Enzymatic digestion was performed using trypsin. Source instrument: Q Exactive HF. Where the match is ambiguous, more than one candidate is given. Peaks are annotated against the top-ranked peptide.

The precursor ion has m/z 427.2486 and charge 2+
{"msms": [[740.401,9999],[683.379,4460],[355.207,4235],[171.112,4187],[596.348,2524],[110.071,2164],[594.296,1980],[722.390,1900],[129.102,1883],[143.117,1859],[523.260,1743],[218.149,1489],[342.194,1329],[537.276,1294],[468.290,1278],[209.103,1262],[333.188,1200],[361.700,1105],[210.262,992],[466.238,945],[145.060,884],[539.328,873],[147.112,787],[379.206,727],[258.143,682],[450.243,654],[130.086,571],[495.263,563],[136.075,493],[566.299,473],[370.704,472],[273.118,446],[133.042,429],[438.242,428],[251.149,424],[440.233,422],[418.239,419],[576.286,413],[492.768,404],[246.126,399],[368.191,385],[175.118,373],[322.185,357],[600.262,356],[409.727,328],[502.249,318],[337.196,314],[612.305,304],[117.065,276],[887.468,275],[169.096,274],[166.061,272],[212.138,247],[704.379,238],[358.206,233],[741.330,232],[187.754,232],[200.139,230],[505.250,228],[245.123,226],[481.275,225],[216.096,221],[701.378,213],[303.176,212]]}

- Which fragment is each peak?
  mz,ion
147.11,y1
218.15,y2
355.21,y3
468.29,y4
539.33,y5
596.35,y6
683.38,y7
342.19,y7(2+)
740.40,y8
370.70,y8(2+)
171.11,b2
258.14,b3
129.10,y1-H2O
130.09,y1-NH3
200.14,y2-H2O
337.20,y3-H2O
333.19,y7-H2O(2+)
722.39,y8-H2O
361.70,y8-H2O(2+)
368.19,b5-H2O
481.28,b6-H2O
143.12,a2
418.24,p-H2O(2+)
117.07,internal-GS-CO
145.06,internal-GS
209.10,internal-HA
216.10,internal-SGA
251.15,internal-IH
273.12,internal-GSGA
322.19,internal-AIH
379.21,internal-GAIH
110.07,immonium H

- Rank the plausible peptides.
  LGSGAIHAK 99%

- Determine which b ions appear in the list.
  b2 and b3.

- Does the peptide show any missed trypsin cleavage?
  None were missed.

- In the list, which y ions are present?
  y1, y2, y3, y4, y5, y6, y7 and y8.